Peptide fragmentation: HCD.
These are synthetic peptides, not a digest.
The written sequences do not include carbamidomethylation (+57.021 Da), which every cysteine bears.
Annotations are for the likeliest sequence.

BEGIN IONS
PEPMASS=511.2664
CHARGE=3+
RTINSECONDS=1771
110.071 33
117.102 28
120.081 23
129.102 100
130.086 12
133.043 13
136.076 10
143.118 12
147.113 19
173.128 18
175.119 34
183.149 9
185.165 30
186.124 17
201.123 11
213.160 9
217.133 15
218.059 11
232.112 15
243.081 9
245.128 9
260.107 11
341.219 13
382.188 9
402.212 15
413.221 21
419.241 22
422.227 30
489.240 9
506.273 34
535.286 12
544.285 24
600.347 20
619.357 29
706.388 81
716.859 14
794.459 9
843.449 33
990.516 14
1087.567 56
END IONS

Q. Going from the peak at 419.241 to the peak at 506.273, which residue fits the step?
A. It works out to 87.032, which fits serine (S) (residue mass 87.032).

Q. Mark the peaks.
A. 175.119 (y1 +R), 419.241 (y3 +PF), 506.273 (y4 +S), 619.357 (y5 +L), 706.388 (y6 +S), 843.449 (y7 +H), 422.227 (y7++), 990.516 (y8 +F), 1087.567 (y9 +P), 544.285 (y9++), 716.859 (y12++ +CGK), 260.107 (b2 +VC), 402.212 (y3-NH3), 489.240 (y4-NH3), 245.128 (y4-NH3++), 413.221 (y7-H2O++), 535.286 (y9-H2O++), 232.112 (a2), 173.128 (SL-CO internal), 186.124 (GK internal), 201.123 (SL internal), 218.059 (CG internal), 382.188 (PFH internal), 110.071 (Imm-H), 120.081 (Imm-F), 133.043 (Imm-C(cam))

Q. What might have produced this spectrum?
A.
* VCGKPFHSLSPFR (prob. 99%)

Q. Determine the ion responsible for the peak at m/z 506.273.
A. The signal at m/z 506.273 is annotated y4: the last 4 residues (SPFR), charge 1+.

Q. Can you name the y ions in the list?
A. y1, y3, y4, y5, y6, y7, y8, y9 and y12.